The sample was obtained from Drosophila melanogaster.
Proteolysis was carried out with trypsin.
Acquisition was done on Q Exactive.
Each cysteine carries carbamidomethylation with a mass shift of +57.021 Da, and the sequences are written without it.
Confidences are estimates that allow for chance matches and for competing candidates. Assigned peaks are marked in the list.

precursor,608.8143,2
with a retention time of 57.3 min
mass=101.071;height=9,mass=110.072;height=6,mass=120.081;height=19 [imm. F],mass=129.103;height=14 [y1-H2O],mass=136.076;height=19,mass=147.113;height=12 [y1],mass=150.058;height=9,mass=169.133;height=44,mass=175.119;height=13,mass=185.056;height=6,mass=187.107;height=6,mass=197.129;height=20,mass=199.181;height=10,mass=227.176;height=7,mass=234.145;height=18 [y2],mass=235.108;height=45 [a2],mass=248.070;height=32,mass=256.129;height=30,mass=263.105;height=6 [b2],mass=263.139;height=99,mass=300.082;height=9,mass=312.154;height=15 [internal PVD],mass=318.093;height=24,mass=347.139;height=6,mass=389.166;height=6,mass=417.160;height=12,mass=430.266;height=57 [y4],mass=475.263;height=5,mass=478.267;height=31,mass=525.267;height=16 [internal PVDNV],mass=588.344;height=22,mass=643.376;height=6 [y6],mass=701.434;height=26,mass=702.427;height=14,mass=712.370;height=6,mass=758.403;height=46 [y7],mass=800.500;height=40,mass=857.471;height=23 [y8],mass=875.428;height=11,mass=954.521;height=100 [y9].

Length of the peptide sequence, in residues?
Residues: 11.

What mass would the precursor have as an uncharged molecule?
A neutral mass of 1215.614 Da follows from (m/z − 1.00728) × 2.

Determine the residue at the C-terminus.
Lysine, K.

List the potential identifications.
* DFPVDNVPVSK 99%